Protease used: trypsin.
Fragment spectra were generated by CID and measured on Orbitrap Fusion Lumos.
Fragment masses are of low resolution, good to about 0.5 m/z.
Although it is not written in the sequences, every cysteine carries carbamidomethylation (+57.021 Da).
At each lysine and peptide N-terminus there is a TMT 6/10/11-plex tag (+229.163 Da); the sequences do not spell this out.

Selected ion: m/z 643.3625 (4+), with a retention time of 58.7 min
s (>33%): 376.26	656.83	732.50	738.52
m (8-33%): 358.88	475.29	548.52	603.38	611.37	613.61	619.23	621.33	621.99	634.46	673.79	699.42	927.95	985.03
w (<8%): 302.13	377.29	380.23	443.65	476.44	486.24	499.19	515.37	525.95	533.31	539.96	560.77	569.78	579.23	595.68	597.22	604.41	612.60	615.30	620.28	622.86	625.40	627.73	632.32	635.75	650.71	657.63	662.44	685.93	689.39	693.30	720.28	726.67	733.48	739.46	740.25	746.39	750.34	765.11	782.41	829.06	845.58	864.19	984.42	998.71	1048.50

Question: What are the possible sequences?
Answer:
#1 SSEEPTEKEPPGQLQVK 0.99

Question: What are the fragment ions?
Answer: b(9)^2 738.52; y(1) 376.26; y(2) 475.29; b(13)^2 927.95; y(3) 603.38; b(8)^2 673.79; y(8)^2 548.52; y(4)-NH3 699.42; y(4)^2 358.88; b(3) 533.31; y(3) iso1 604.41; b(4) 662.44; y(2) iso1 476.44; y(7) 998.71; b(15)^2 1048.50; y(1) iso1 377.29